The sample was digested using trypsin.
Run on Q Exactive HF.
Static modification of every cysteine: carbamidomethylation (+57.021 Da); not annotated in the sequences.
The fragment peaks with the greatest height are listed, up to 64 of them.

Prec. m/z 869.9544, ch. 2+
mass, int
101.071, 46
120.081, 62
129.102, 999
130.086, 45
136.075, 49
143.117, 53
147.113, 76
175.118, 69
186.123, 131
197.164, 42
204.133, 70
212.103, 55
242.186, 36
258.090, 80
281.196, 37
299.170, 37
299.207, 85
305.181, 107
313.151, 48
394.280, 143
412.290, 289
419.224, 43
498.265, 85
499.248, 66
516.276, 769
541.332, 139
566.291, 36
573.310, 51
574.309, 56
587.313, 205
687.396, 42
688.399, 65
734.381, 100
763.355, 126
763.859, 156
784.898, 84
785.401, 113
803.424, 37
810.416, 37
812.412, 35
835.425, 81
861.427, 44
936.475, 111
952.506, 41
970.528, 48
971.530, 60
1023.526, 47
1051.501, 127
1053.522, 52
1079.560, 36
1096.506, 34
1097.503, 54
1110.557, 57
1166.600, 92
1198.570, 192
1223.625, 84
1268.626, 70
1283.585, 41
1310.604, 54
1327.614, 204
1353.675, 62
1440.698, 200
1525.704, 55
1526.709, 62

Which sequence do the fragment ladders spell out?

The neutral mass is 1737.894 Da for the 2+ precursor at m/z 869.9544.

y ions: C-terminus first, starting mass water plus a proton (19.018):
y1 147.113: +128.095 = K
y2 204.133: +57.020 = G
y3 305.181: +101.048 = T
y4 419.224: +114.043 = N
y5 516.276: +97.052 = P
y6 587.313: +71.037 = A
y7 734.381: +147.068 = F
y8 835.425: +101.044 = T
y9 936.475: +101.050 = T
y10 1051.501: +115.026 = D
y11 1198.570: +147.069 = F
y12 1327.614: +129.044 = E
y13 1440.698: +113.084 = L/I
End of the y ladder to MH+: 298.20 = an unassigned stretch

b series read N-terminus first; origin at a proton (1.007):
b? 299.207: +298.200 = an unassigned stretch
b? 412.290: +113.083 = L/I
b? 541.332: +129.042 = E
b? 688.399: +147.067 = F
b? 803.424: +115.025 = D
b? 1223.625: +420.201 = an unassigned stretch

Combined: (298.200 Da)LEFDTTFAPNTGK. These steps give only the mass of each gap. Read L as L or I.

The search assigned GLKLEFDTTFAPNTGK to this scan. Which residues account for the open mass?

298.200: GLK, 298.200 by calculation
The peptide's calculated mass is 1737.894 Da.

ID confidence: very strong, 99%
Ion assignments: y1-H2O at 129.10, y5 at 516.28, b4 at 412.29, y6 at 587.31, y12 at 1327.61, y13 at 1440.70, y11 at 1198.57, b4-H2O at 394.28, b5 at 541.33, y2-H2O at 186.12, y10 at 1051.50, y14^2 iso1 at 785.40, y9 at 936.48, y3 at 305.18, y7 at 734.38, y5-H2O at 498.27, b3 at 299.21, y14^2 at 784.90, b11 at 1223.63, y8 at 835.43, y1 at 147.11, y2 at 204.13, y5-NH3 at 499.25, b6 at 688.40, imm(F) at 120.08, internal PN at 212.10, a2 at 143.12, internal PNT at 313.15, y1-NH3 at 130.09, y4 at 419.22, b3-H2O at 281.20, b7 at 803.42, internal LK at 242.19